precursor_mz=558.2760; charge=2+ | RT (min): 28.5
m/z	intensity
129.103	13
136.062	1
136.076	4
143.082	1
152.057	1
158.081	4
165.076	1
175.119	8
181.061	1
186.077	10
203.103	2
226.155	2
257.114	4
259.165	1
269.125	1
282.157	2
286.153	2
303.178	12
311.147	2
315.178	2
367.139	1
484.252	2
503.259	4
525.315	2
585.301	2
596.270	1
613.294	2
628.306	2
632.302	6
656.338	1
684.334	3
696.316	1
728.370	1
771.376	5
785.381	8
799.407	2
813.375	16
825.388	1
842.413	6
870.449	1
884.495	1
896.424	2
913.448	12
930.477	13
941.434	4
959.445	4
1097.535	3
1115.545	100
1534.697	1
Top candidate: RETPEAAEGR
Probability correct: 0.70
Other contenders: RETPEAEAGR [0.30]
Ions assigned for the first candidate:
ion	m/z
y1	175.119
b2-NH3	269.125
b2	286.153
b4	484.252
y5	503.259
a5	585.301
b5-NH3	596.270
b5	613.294
y6	632.302
a6	656.338
b6	684.334
y8-NH3	813.375
b9	941.434
y9	959.445
prec	1115.545

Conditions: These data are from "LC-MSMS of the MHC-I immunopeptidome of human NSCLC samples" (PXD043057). Species of origin: Homo sapiens. The sample: material: lung tumor tissue; clinical group: non-small cell lung carcinoma; extract: MHC class I immunoprecipitation (W6/32), eluted peptides. The peptides went into the measurement without being digested by a protease. The peptides were measured on orbitrap.